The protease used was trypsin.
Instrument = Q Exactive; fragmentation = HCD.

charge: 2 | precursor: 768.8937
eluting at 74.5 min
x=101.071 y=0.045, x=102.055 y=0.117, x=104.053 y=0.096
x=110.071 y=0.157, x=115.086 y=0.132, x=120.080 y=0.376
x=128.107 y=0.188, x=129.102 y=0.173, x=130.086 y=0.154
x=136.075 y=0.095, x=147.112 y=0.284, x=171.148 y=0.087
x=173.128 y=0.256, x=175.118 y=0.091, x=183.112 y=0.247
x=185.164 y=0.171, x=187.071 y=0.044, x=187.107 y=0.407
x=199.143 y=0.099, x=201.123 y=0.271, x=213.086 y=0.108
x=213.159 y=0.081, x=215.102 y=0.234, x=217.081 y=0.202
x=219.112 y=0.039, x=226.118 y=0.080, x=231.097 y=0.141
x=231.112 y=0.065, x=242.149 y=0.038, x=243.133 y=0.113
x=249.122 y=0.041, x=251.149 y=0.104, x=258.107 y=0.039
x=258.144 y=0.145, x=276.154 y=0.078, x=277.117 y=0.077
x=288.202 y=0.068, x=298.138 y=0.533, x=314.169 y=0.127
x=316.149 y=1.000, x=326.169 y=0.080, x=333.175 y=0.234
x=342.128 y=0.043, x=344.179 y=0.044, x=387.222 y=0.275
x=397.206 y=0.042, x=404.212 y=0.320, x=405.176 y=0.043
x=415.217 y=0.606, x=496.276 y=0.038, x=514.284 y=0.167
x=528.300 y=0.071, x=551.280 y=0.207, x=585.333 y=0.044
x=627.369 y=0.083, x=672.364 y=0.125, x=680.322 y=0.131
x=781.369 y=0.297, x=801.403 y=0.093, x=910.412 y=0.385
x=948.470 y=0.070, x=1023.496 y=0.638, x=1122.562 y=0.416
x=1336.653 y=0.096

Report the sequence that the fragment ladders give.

With m/z 768.8937 and charge 2+, the precursor has a neutral mass of 1535.773 Da.

y series read C-terminus first; origin at water plus a proton (19.018):
y1 147.112: +128.094 = K
y2 276.154: +129.042 = E
y3 333.175: +57.021 = G
y4 404.212: +71.037 = A
y5 551.280: +147.068 = F
y6 680.322: +129.042 = E
y7 781.369: +101.047 = T
y8 910.412: +129.043 = E
y9 1023.496: +113.084 = L/I
y10 1122.562: +99.066 = V
y12 1336.653: +214.091 = possibly D + V
From: last y ion; to: whole peptide (MH+); difference: 200.13 = possibly L/I + S, or T + V

Series: b; read from: N-terminus; start: a proton (1.007):
b2 201.123: +200.116 = possibly L/I + S, or T + V
b3 316.149: +115.026 = D
b4 415.217: +99.068 = V
b5 514.284: +99.067 = V
b6 627.369: +113.085 = L/I

From these steps alone: (200.116 Da)DVVLETEFAGEK. Any L could be I.

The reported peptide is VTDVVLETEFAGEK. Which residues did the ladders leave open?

200.116: VT, 200.116 by calculation
The peptide's calculated mass is 1535.772 Da.

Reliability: almost certain, 99%
Annotated peaks:
E immonium	102.06
F immonium	120.08
y_1-H2O	129.10
y_1-NH3	130.09
y_1	147.11
internal VV-CO	171.15
a_2	173.13
b_2-H2O	183.11
internal VL-CO	185.16
internal GE	187.07
internal DV-CO	187.11
internal VV	199.14
b_2	201.12
internal ET-H2O	213.09
internal VL	213.16
internal DV	215.10
internal TD	217.08
internal FA	219.11
internal ET	231.10
internal LE	243.13
internal EF-CO	249.12
internal AGE	258.11
y_2-H2O	258.14
y_2	276.15
internal EF	277.12
b_3-H2O	298.14
internal DVV	314.17
b_3	316.15
internal LET-H2O	326.17
y_3	333.18
internal LET	344.18
a_4	387.22
b_4-H2O	397.21
y_4	404.21
internal EFAG	405.18
b_4	415.22
b_5-H2O	496.28
b_5	514.28
y_5	551.28
b_6	627.37
y_6	680.32
y_7	781.37
y_8	910.41
y_9	1023.50
y_10	1122.56
y_12	1336.65